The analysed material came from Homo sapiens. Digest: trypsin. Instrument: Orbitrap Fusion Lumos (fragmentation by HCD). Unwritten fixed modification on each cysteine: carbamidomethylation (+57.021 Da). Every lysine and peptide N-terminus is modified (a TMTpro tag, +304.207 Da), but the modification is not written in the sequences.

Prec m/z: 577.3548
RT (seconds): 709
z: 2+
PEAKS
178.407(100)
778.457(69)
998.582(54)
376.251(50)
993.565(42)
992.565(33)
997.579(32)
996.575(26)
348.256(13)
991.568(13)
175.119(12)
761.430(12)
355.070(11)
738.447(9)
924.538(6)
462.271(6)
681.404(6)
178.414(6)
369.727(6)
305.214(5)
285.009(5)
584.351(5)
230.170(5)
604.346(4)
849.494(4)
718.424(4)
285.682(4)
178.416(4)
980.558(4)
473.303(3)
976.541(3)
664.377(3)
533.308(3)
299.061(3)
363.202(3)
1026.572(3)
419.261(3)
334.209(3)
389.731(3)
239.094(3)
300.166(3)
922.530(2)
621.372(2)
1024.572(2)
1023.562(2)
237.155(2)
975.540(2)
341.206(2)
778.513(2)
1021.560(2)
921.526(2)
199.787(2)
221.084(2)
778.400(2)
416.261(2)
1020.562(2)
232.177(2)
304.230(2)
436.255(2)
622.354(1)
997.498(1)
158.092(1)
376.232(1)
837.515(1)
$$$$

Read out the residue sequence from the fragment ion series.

The precursor ion at m/z 577.3548 carries charge 2+, so its neutral mass is 1152.695 Da.

y ladder as read from the C-terminus, with water plus a proton (19.018) as the base:
y1 175.119: +156.101 = R
y? 416.261: +241.142 = tentatively L/I + Q, order unknown
y? 584.351: +168.090 = tentatively A + P, order unknown
y? 681.404: +97.053 = P
y? 778.457: +97.053 = P
From the last y ion to the intact peptide (MH+): 375.25 = A with the terminal +304.21

Start at 1.007 (a proton) and follow the b series from the N-terminus:
b1 376.251: +375.244 = A with the terminal +304.21
b2 473.303: +97.052 = P
b? 738.447: +265.144 = a gap, not read here
b? 837.515: +99.068 = V
From the last b ion to the whole peptide (MH+, less water): 298.18 = a gap, not read here

From b 837.515, y 175.119 and the neutral mass: 142.08 = maybe A + A

From these steps alone: APP[gap 168.090]V[gap 142.08]R.

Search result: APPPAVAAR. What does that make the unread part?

Gap 168.090 -> PA (168.090)
Gap 142.08 -> AA (142.074)
The peptide's calculated mass is 1152.694 Da.

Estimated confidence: secure, 99%
Assigned peaks:
y8 778.457
b1 376.251
a1 348.256
y1 175.119
y8-NH3 761.430
b5 738.447
int. PPPAV 462.271
y7 681.404
cleaved tag 305.214
y6 584.351
b2 473.303
y7-NH3 664.377
int. PPPAVA 533.308
int. PPPA 363.202
y8(2+) 389.731
y3-NH3 300.166
y7(2+) 341.206
y4 416.261
int. PPAVA 436.255
y1-NH3 158.092
b6 837.515